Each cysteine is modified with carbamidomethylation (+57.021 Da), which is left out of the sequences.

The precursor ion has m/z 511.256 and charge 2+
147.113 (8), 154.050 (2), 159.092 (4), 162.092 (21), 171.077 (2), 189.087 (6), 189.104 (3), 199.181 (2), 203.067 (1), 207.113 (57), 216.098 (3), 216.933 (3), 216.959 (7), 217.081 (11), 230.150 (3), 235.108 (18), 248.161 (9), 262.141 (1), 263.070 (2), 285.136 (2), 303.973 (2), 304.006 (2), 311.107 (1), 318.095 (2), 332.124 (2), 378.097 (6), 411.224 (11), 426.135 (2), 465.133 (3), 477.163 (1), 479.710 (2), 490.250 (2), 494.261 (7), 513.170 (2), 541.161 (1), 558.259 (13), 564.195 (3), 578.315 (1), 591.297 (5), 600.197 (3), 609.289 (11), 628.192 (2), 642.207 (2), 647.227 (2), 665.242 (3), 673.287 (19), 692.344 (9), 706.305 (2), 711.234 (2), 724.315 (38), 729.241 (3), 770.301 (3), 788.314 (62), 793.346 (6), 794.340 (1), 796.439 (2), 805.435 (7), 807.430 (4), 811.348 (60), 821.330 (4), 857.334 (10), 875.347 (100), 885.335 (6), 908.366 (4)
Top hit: SEITTVEDK [probable, 90%]
Modifications: none | Elemental formula: C42H72N10O19 | Theoretical neutral mass: 1020.4975 Da | Matched intensity: 8% | Cleavages seen: 6 of 8 | From protein: Uncharacterized protein map1ab isoform X1 (map1ab, A0AC58IY35)
Fragment assignments: y_1 (147.113), a_2 (189.087), b_2 (217.081), y_2 (262.141), y_4 (490.250), y_5 (591.297), y_6 (692.344), y_7 (805.435)
Likely interfering peptide: FSDDM(ox)YTK, 2+, precursor 511.71. Ions: b_2 (235.108), y_2 (248.161), y_3 (411.224), y_4 (558.259), y_5 (673.287), y_6 (788.314), y_7 (875.347)

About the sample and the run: Derived from Danio rerio. Digestion was done with trypsin. The spectra come from Q Exactive HF, and fragmentation was by HCD.